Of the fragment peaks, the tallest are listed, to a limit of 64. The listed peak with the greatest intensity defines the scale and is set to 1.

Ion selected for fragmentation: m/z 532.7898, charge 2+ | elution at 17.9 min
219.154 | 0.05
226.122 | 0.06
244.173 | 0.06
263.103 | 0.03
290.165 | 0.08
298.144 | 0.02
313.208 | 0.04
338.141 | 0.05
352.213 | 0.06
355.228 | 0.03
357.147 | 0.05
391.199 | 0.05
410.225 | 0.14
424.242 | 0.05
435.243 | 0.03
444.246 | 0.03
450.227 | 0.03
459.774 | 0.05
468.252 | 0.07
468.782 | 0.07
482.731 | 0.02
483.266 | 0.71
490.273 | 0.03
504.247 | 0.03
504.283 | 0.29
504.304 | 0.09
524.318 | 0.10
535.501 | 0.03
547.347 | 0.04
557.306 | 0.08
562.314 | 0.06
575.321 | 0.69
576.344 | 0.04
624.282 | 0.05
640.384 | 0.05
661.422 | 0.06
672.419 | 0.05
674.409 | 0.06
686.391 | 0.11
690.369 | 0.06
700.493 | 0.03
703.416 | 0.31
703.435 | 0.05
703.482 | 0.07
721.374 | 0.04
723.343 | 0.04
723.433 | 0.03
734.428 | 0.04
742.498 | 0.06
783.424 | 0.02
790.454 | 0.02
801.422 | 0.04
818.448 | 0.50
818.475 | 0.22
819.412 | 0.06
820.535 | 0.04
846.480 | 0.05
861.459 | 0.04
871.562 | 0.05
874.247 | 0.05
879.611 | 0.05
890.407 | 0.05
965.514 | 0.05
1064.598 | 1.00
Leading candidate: VFDKAIESR
ID confidence: high
PTMs: none
Calculated mass: 1063.5662 Da
Error: -1.1 ppm
Intensity explained: 45%
Bonds covered: 6 of 8
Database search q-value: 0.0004
Fragment ions: 219.154 (a2), 263.103 (FD internal), 352.213 (y6^2), 391.199 (y3), 483.266 (y8^2), 490.273 (b4), 504.283 (y4), 557.306 (y5-H2O), 575.321 (y5), 686.391 (y6-NH3), 703.416 (y6), 801.422 (y7-NH3), 818.448 (y7), 965.514 (y8)

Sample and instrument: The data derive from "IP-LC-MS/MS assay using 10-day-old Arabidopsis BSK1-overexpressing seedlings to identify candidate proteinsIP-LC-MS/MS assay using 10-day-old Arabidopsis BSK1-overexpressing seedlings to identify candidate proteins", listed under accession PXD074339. Species of origin: Arabidopsis thaliana. Sample details: material: seedlings; time: 10 days; extract: anti-GFP immunoprecipitation. Enzyme used for proteolysis: trypsin. Spectra from timsTOF Pro, fragmentation method CID.